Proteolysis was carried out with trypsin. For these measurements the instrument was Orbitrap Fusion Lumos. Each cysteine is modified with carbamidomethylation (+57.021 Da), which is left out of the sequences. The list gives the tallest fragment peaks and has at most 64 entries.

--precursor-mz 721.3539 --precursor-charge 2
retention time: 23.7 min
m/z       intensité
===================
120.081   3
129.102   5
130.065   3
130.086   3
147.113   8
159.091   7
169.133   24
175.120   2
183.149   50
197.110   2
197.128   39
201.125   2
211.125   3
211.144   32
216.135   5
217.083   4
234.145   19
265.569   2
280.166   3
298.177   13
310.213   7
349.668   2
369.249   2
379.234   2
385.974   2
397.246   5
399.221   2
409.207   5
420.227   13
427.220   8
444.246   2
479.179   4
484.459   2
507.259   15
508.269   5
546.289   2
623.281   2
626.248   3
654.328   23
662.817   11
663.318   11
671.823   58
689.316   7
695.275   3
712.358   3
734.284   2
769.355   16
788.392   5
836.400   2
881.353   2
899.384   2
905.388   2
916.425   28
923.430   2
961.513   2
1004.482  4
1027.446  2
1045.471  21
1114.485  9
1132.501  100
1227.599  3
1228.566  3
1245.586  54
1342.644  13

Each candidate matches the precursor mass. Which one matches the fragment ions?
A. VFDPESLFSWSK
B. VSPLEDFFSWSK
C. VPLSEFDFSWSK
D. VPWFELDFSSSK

Selected: C, VPLSEFDFSWSK. Matched fragment ions of the b and y series: 8 for A, 11 for B, 16 for C and 7 for D.

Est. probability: 99%
Peak labels:
ion	m/z
imm F	120.081
y1-H2O	129.102
y1-NH3	130.086
y1	147.113
imm W	159.091
a2	169.133
int. PL-CO	183.149
b2	197.128
int. LS	201.125
int. PL	211.144
y2-H2O	216.135
int. SE	217.083
y2	234.145
int. PLS-H2O	280.166
int. PLS	298.177
b3	310.213
a4	369.249
b4-H2O	379.234
b4	397.246
y3	420.227
int. PLSE	427.220
int. SEFD	479.179
y4	507.259
y5	654.328
y11-H2O^2+	662.817
y11-NH3^2+	663.318
y11^2+	671.823
int. PLSEFD	689.316
parent-H2O^2+	712.358
y6	769.355
b7	788.392
y7-NH3	899.384
y7	916.425
b9-H2O	1004.482
y8-H2O	1027.446
y8	1045.471
y9-H2O	1114.485
y9	1132.501
y10-NH3	1228.566
y10	1245.586
y11	1342.644